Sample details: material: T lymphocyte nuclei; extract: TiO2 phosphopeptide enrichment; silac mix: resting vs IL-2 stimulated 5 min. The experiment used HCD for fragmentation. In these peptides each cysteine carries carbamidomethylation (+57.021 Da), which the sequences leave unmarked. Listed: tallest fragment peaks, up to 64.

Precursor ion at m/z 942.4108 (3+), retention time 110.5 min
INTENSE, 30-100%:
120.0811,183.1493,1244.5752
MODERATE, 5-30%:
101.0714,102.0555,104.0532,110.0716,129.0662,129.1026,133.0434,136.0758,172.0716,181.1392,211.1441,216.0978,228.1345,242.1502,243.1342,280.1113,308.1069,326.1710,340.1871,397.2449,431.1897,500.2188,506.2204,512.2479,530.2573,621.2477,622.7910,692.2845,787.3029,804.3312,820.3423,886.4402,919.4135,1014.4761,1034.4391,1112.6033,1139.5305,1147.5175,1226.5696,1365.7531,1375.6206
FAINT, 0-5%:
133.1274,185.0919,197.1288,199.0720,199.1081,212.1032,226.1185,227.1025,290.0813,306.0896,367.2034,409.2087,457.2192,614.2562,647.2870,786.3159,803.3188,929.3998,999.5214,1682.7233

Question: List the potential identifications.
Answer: TNTNVNCPIECFMPLDVQADREDS (prob. 99%)

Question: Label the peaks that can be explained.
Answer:
101.0714 immonium Q
102.0555 immonium E
104.0532 immonium M
120.0811 immonium F
133.0434 immonium C(cam)
183.1493 internal PI-CO
199.0720 b(2)-NH3
211.1441 internal PI
216.0978 b(2)
228.1345 internal VQ
243.1342 internal IE
280.1113 internal CF-CO
290.0813 internal EC
308.1069 internal CF
326.1710 internal PLD
340.1871 internal PIE
431.1897 b(4)
500.2188 internal CPIE
506.2204 y(4)
512.2479 b(5)-H2O
530.2573 b(5)
621.2477 y(5)
622.7910 y(11)²⁺
647.2870 internal PIECF
692.2845 y(6)
786.3159 b(7)-H2O
787.3029 b(7)-NH3
803.3188 y(7)-NH3
804.3312 b(7)
820.3423 y(7)
919.4135 y(8)
1014.4761 b(9)
1034.4391 y(9)
1147.5175 y(10)
1226.5696 y(11)-H2O
1244.5752 y(11)
1375.6206 y(12)
1682.7233 y(14)

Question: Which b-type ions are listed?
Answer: b2, b4, b5, b7 and b9.

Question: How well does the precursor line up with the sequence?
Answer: The computed m/z is 942.4107; the error is therefore +0.1 ppm.

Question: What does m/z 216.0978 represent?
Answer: You are looking at b(2) at m/z 216.0978, which corresponds to the first 2 residues (TN), charge 1+.

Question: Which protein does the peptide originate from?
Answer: Fibronectin (FN1, P02751), residues 2452 to 2475.